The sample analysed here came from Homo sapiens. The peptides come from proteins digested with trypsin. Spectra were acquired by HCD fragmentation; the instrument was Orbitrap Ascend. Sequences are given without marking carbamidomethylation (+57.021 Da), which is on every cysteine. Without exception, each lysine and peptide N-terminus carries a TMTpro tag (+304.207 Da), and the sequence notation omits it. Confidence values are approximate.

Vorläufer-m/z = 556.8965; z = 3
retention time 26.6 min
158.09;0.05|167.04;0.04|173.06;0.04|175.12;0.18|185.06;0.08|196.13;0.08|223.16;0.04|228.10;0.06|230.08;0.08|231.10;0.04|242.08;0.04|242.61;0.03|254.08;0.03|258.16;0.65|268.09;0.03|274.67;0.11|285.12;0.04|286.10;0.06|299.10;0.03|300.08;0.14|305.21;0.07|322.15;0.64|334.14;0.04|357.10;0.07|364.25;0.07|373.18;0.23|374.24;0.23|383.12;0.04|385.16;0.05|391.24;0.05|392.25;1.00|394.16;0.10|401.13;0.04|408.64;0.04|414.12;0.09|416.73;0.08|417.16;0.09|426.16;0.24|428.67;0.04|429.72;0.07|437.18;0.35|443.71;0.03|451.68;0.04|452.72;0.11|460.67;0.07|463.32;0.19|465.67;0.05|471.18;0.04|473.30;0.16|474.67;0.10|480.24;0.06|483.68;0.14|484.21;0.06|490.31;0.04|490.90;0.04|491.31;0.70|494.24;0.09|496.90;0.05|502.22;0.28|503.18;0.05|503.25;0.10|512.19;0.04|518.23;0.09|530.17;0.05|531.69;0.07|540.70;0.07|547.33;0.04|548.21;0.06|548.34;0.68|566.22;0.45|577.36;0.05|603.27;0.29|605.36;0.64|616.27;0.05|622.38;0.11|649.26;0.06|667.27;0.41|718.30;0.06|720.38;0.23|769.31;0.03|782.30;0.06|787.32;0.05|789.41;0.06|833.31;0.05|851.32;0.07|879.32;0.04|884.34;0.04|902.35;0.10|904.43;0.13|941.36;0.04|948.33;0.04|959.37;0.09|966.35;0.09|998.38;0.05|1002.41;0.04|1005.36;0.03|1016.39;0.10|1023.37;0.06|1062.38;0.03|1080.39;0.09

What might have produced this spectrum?
SVGGDS(ph)DTEDM(ox)R
Confidence: secure, 99%
Other possibilities: none found

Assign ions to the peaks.
y1-NH3 158.09 | int. GD 173.06 | y1 175.12 | int. GGD 230.08 | int. TE 231.10 | y2-CH4SO 258.16 | whole tag 305.21 | y2 322.15 | y5^2 334.14 | a1 364.25 | y3-CH4SO 373.18 | b1 392.25 | y7-H3PO4^2 426.16 | y3 437.18 | a2 463.32 | b2-H2O 473.30 | y8-H3PO4^2 483.68 | b2 491.31 | y4-CH4SO 502.22 | y9-H3PO4^2 512.19 | y10-H3PO4^2 540.70 | y4-H2O 548.21 | b3 548.34 | y4 566.22 | a4 577.36 | y5-CH4SO 603.27 | b4 605.36 | y5-H2O 649.26 | y5 667.27 | y6-CH4SO 718.30 | b5 720.38 | y6 782.30 | b6-H3PO4 789.41 | y7-H3PO4 851.32 | b7-H3PO4 904.43 | y8-H3PO4 966.35 | b7 1002.41 | y9-H3PO4 1023.37 | y10-H3PO4 1080.39

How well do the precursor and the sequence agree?
The error is +0.4 ppm relative to the theoretical m/z of 556.8963.

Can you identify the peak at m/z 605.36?
m/z 605.36 is labelled b4, which refers to the first 4 residues (SVGG), charge 1+.